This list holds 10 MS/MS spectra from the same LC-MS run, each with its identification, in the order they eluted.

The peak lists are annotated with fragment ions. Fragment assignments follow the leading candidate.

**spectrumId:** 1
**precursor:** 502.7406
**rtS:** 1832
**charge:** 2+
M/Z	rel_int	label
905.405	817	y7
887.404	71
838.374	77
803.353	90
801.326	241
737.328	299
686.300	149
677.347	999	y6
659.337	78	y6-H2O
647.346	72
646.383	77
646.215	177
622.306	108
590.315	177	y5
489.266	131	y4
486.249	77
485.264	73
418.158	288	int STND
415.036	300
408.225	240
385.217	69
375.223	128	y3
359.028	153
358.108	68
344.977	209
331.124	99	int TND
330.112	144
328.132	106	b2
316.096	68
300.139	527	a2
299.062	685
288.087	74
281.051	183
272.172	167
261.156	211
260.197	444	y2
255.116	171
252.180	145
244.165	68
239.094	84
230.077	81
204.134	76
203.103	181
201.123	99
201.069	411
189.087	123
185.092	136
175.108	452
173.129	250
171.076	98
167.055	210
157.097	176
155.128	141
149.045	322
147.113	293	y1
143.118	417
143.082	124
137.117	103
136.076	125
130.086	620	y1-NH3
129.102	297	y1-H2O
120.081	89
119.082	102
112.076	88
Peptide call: VC[+125.0477]STNDLK
Confidence: 90%
Alternatives: n/a
Apparently also in the isolation window: TTDMM(ox)FGGK [z=2] - b2 203.103, y2 204.134, y3 261.156, y4 408.225, y6 686.300, y7 801.326

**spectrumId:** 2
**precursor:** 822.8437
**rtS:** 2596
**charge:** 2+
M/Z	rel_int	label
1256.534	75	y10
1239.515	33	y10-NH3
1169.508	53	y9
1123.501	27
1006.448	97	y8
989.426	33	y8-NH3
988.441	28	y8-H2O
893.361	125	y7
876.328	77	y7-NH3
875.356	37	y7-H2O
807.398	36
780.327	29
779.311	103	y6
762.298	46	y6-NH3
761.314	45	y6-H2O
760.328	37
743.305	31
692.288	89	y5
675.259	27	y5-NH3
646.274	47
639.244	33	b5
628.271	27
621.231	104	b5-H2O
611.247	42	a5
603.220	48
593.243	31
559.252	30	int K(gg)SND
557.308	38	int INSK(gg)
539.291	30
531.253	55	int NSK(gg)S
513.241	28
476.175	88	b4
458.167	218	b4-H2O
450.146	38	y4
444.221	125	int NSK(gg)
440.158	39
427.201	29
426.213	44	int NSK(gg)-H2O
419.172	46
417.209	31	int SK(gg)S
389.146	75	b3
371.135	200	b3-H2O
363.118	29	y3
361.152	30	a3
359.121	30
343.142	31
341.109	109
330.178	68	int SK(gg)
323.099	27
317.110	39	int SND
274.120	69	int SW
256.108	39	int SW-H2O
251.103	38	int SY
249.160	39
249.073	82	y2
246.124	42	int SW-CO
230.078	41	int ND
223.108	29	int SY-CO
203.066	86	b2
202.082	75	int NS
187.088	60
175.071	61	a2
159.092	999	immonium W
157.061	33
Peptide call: DSWSYINSK(gg)SNDD
Confidence: 99%
Alternatives: n/a
Elemental formula: C68H97N19O29; Precursor mass error: +1.8 ppm; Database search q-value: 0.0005

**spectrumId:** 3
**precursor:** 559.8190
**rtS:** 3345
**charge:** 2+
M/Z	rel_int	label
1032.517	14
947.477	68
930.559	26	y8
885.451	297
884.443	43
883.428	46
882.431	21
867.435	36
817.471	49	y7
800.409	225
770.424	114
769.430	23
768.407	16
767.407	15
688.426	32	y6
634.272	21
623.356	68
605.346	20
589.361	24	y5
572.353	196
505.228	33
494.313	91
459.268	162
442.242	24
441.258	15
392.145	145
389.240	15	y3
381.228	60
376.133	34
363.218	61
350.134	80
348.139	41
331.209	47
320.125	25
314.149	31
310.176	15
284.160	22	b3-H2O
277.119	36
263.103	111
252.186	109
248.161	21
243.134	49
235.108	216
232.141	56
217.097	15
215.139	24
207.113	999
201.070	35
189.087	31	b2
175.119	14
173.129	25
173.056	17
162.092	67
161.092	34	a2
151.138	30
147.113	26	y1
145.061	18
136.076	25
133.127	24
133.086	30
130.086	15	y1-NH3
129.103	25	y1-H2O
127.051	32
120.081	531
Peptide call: TSLEVSLLEK
Confidence: 90%
Alternatives: n/a
Elemental formula: C49H87N11O18; Precursor mass error: +0.4 ppm; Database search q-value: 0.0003

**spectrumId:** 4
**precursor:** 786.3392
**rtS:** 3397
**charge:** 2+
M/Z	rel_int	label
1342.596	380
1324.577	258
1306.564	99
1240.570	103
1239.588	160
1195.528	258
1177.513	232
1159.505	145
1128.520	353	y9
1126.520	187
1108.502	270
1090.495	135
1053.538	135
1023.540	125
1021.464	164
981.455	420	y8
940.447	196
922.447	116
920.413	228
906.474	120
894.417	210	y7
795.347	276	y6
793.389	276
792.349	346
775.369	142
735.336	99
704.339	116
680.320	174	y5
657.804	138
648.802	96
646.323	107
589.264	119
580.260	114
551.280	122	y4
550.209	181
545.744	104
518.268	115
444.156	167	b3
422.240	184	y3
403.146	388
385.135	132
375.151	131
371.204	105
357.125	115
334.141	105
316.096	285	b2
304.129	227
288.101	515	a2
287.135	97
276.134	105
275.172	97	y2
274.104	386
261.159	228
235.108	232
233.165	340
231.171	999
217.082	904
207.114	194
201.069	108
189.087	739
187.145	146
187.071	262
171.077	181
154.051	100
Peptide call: SC[+125.0477]QFSVDEEFQK
Confidence: 90%
Alternatives: n/a

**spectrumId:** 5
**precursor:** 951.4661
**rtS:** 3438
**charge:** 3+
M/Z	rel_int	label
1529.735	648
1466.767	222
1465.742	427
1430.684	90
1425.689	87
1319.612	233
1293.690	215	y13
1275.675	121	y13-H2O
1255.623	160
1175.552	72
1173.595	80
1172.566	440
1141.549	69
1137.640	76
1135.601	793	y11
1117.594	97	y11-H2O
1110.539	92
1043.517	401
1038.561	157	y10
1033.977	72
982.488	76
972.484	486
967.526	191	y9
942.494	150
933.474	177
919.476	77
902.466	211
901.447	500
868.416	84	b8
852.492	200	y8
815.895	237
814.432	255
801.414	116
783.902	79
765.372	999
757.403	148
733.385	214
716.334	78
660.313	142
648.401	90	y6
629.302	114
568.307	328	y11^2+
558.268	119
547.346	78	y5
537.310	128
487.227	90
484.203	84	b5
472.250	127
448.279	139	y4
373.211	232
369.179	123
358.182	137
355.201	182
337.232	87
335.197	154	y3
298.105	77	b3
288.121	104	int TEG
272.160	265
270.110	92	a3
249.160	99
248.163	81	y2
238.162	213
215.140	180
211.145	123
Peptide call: (pyro)-QGEVSK(gg)AASADSTTEGTPADGFTVLSTK
Confidence: 90%
Alternatives: n/a
Elemental formula: C119H190N32O49; Precursor mass error: +14.2 ppm; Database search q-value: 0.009

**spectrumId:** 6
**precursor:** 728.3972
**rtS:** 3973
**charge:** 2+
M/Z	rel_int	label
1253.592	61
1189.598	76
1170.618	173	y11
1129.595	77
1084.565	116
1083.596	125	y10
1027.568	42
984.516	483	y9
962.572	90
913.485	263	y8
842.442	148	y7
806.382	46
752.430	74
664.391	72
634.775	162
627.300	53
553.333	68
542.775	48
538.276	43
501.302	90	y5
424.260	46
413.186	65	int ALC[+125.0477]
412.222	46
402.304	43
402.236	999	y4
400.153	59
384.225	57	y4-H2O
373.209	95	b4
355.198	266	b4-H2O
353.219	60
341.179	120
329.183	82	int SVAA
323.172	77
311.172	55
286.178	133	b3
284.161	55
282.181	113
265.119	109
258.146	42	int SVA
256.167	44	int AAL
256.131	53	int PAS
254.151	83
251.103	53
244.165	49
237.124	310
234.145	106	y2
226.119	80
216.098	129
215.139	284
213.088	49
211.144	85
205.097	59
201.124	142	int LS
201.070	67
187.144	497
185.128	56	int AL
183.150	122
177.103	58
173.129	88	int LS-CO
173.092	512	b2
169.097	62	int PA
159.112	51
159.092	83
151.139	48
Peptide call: TALSVAALC[+125.0477]VPASK
Confidence: 90%
Alternatives: n/a

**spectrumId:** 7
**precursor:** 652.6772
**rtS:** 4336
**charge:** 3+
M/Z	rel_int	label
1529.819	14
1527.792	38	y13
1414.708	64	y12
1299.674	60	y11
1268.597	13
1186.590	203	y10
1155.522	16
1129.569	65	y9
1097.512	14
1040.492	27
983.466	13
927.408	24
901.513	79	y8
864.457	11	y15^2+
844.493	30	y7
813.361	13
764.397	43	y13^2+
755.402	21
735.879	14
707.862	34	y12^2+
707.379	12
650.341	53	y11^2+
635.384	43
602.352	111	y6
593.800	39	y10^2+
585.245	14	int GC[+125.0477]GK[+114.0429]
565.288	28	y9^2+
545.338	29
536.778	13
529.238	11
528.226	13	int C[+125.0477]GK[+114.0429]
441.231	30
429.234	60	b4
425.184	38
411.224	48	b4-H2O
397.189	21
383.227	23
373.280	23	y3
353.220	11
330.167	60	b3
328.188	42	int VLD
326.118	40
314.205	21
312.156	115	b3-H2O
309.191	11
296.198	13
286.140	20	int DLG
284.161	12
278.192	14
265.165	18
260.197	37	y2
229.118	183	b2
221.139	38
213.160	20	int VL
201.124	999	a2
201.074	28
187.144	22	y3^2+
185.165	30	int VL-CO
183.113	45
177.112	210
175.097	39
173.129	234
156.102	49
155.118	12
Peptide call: DITVLDLGC[+125.0477]GK[+114.0429]GGDLLK
Confidence: 90%
Alternatives: n/a

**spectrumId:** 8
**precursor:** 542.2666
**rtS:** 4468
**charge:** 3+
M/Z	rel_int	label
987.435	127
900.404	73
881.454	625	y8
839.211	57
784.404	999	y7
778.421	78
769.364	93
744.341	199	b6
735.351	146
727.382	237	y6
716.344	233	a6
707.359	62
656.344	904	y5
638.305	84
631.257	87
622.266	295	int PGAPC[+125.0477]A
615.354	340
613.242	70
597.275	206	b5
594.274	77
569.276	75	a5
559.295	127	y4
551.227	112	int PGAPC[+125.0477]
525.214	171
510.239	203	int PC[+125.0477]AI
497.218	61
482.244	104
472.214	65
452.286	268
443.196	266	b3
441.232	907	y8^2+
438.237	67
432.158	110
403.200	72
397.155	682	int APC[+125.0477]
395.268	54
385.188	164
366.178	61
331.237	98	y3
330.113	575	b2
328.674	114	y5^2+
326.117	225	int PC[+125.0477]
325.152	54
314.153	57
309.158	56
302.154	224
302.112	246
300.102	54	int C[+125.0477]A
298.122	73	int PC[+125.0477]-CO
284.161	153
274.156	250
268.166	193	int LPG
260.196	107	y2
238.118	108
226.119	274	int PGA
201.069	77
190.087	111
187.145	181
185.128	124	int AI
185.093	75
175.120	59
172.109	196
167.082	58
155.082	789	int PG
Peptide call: TC[+125.0477]LPGFPGAPC[+125.0477]AIK
Confidence: 90%
Alternatives: n/a

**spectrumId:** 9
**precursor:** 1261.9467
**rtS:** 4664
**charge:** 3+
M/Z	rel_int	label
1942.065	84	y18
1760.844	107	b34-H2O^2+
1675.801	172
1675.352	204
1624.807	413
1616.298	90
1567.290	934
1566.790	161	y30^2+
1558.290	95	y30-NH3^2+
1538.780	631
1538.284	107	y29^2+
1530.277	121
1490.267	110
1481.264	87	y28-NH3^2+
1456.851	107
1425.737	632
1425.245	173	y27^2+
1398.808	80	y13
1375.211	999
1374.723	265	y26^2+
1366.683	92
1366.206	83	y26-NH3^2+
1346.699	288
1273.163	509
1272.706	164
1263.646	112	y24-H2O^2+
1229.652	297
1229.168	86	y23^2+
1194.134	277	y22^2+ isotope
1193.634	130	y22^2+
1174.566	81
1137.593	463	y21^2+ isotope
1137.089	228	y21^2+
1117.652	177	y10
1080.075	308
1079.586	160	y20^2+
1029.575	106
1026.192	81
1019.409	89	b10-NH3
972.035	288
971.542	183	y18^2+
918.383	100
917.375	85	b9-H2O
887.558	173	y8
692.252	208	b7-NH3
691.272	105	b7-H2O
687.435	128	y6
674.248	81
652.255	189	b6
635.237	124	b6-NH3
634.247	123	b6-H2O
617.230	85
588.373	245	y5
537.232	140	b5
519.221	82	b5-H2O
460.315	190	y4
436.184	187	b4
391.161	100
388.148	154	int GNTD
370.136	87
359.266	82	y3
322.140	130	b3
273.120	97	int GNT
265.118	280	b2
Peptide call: TYGNTDGPETGFSAIDTDERNSGPALTESLVQTLVK
Confidence: 99%
Alternatives: n/a
Elemental formula: C161H255N43O62; Precursor mass error: +1.6 ppm; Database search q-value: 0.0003

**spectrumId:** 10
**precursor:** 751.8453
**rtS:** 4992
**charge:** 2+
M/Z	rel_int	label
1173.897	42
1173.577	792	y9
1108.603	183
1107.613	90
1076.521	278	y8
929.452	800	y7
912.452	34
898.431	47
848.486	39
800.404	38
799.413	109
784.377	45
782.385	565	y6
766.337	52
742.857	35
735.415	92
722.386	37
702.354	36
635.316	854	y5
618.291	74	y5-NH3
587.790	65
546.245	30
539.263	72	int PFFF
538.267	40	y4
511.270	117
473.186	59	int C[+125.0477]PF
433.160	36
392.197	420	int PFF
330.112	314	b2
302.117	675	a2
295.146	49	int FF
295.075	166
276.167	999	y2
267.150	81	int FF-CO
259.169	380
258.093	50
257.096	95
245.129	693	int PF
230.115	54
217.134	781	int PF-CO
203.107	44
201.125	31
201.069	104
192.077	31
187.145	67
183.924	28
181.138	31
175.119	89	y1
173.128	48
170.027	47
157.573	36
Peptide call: TC[+125.0477]PFFFPFDTR
Confidence: 90%
Alternatives: n/a

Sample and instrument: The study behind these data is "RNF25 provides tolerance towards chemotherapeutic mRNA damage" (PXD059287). Species sampled: Homo sapiens. The protein sample was treated with trypsin for digestion. Spectra from Q Exactive Plus, fragmentation method HCD.